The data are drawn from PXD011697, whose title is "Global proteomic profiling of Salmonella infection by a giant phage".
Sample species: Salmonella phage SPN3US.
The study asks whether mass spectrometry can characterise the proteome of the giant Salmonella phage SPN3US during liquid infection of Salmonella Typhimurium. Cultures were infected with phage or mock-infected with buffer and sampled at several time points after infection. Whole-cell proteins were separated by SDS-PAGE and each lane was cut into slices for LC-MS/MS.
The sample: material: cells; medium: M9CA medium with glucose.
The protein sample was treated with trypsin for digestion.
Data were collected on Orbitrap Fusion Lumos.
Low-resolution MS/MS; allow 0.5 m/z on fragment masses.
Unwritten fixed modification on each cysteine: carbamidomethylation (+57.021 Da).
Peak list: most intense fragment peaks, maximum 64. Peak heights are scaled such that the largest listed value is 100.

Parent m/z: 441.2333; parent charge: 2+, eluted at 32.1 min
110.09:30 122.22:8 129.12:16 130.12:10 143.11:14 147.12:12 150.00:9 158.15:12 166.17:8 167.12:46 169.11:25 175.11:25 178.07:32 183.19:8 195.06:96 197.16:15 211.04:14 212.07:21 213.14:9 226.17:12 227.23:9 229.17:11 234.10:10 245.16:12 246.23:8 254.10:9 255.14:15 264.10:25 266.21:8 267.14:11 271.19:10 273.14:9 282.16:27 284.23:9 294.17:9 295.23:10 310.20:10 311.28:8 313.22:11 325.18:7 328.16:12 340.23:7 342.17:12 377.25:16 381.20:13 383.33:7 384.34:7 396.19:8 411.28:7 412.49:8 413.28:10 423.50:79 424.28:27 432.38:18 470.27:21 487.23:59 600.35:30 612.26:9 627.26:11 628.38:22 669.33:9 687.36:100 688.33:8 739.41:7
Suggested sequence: GHSLPNTR (0.99)
PTMs: none
Molecular formula: C36H60N14O12
Precursor mass error: +0.6 ppm
Explained intensity: 45%
Cleavages seen: 4 of 7
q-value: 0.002
Protein match: Uncharacterized protein (SPN3US_0005, G5DE98)
Measured neutral mass: 880.452 Da
Identified fragments: [(110.09, "immonium H"), (167.12, "a2"), (175.11, "y1"), (195.06, "b2"), (254.10, "a3"), (264.10, "b3-H2O"), (282.16, "b3"), (377.25, "b4-H2O"), (432.38, "parent-H2O^2"), (470.27, "y4-NH3"), (487.23, "y4"), (600.35, "y5"), (669.33, "y6-H2O"), (687.36, "y6"), (688.33, "y6 13C")]